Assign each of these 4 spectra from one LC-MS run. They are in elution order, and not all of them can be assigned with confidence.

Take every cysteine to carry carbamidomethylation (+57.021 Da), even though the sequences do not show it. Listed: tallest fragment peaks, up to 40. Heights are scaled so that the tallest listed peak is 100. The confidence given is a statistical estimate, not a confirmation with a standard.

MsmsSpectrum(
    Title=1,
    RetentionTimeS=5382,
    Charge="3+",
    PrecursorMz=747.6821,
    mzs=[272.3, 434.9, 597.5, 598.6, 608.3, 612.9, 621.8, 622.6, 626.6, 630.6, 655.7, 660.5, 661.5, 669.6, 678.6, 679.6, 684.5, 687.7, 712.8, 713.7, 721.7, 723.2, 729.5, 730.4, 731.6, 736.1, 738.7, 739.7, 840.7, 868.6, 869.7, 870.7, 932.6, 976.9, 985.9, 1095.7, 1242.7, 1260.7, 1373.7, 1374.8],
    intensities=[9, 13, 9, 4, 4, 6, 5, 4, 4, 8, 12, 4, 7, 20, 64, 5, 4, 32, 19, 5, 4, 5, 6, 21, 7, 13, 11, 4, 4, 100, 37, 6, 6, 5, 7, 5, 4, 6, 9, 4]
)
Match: ADGGTGDSSPSPGSSLPSPLSDPR 0.90
Molecular formula: C91H145N27O39
Calculated monoisotopic mass: 2240.0193 Da
Ion assignments: 272.3 is y2 | 434.9 is y8 2+ | 655.7 is y13 2+ | 661.5 is b8 | 678.6 is b16-H2O 2+ | 684.5 is y6 | 687.7 is b16 2+ | 730.4 is b9-H2O | 731.6 is b9-H2O M+1 | 736.1 is b17 2+ | 738.7 is y15-H2O 2+ | 868.6 is y8 | 869.7 is y8 M+1 | 932.6 is b11 | 985.9 is b22 2+ | 1242.7 is b15-H2O | 1260.7 is b15 | 1373.7 is b16 | 1374.8 is b16 M+1

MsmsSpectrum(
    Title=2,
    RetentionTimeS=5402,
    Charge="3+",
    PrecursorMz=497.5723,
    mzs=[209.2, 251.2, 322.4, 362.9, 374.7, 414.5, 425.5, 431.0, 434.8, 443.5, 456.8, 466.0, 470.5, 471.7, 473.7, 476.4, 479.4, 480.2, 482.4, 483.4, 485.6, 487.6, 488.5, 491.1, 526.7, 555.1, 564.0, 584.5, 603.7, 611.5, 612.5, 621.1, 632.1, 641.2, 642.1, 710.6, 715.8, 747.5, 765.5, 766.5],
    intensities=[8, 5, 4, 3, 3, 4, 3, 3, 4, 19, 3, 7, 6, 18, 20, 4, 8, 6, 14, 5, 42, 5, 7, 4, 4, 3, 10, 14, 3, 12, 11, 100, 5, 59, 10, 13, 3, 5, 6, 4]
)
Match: HQDQPHHQPPNR 0.90
Molecular formula: C62H91N25O19
Calculated monoisotopic mass: 1489.6923 Da
Ion assignments: 374.7 is y6 2+ | 443.5 is y7 2+ | 611.5 is y5

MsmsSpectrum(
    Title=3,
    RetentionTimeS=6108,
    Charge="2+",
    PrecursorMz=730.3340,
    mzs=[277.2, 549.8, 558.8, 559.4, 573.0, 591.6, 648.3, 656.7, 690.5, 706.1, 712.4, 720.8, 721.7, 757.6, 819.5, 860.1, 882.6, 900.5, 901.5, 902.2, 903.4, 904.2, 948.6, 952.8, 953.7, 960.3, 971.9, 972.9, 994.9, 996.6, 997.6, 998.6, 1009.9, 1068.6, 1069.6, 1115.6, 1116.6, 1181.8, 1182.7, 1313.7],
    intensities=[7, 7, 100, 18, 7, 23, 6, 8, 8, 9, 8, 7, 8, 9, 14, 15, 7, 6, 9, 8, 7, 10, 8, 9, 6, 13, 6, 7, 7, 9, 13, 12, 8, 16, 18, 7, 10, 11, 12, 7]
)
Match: DYYKALEDADEK 0.99
Molecular formula: C64H94N14O25
Calculated monoisotopic mass: 1458.6515 Da
Ion assignments: 559.4 is y5-H2O | 591.6 is y10 2+ | 721.7 is prec-H2O 2+ | 819.5 is y7 | 998.6 is b8 | 1069.6 is b9 | 1181.8 is y10 | 1313.7 is b11

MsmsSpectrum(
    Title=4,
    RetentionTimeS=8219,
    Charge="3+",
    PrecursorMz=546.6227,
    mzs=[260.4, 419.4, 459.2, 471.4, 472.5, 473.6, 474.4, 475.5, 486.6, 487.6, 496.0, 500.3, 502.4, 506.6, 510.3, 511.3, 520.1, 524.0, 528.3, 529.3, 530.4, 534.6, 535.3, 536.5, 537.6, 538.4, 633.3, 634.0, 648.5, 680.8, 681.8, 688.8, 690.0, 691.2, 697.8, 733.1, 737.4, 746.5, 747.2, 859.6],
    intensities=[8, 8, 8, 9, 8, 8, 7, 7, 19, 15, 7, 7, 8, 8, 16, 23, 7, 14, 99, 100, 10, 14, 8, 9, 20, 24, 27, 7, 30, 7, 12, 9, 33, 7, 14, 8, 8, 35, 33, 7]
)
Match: LMESITDSLQM(ox)LIK 0.75; else LM(ox)ESITDSLQMLIK 0.15
The site of the modification is ambiguous.
Ion assignments for the leading candidate: 260.4 is y2 | 496.0 is b9 2+ | 502.4 is y4-H2O | 520.1 is y4 | 524.0 is y9-H2O 2+ | 633.3 is b11 2+ or y11 2+ | 648.5 is y5 | 680.8 is b12-H2O 2+ | 690.0 is b12 2+ | 697.8 is y12 2+ | 737.4 is b13-H2O 2+ | 746.5 is b13 2+

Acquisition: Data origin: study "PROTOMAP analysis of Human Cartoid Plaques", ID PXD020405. The sample was taken from Homo sapiens. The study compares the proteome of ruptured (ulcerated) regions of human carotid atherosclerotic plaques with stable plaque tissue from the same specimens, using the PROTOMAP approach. Sample details: material: carotid atherosclerotic plaque tissue; clinical group: carotid atherosclerosis; method: SDS-PAGE in-gel tryptic digest, label-free LC-MS/MS; fraction: gel band 5. Protease for the digest: trypsin. Peptide fragmentation: CID. Fragments were measured at unit resolution, so match them within 0.5 m/z.